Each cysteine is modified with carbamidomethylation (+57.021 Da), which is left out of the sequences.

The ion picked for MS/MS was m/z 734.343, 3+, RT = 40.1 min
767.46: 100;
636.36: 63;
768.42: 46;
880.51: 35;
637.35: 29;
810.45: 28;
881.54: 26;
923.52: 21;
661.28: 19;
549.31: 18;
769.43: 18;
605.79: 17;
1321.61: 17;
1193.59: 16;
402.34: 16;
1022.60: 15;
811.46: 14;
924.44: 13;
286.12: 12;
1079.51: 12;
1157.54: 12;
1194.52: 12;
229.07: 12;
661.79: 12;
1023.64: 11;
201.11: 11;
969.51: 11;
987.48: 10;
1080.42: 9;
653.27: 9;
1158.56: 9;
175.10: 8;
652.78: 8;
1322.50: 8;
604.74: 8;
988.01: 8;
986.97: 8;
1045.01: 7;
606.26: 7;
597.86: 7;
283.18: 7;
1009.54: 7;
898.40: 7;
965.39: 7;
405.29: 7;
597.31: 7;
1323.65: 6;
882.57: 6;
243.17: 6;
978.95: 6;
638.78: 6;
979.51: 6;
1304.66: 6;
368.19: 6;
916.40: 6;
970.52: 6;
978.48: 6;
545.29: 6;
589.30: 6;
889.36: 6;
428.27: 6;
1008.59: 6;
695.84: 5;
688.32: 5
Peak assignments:
767.46 → y6
636.36 → y5
768.42 → y6 isotope
880.51 → y7
637.35 → y5 isotope
661.28 → b12^2
549.31 → y4
1321.61 → b12
1193.59 → b11
402.34 → y3
286.12 → b3
1079.51 → b10
1194.52 → b11 isotope
229.07 → b2
201.11 → a2
1080.42 → b10 isotope
175.10 → y1
1322.50 → b12 isotope
986.97 → y17^2
898.40 → b9-H2O
405.29 → a4
597.31 → b11^2
1304.66 → b12-NH3
916.40 → b9
1008.59 → y8
Candidate peptides: {"LDGFSGHSDYNQLMSFVQR": 0.99}
Intensity explained: 56%
From protein: Transcription termination factor FttA (fttA, A9A2U6)
Residues: 583-601
Precursor neutral mass: 2200.007 Da

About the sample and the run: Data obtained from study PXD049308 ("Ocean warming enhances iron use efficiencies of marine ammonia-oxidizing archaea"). Organism(s): Nitrosopumilus maritimus SCM1. Recorded for this sample: strain: SCM1; material: whole cells; medium: trace metal clean medium with 1 mM ammonia. Enzyme: trypsin. Which instrument? Orbitrap Fusion. Fragment masses are of low resolution, good to about 0.5 m/z.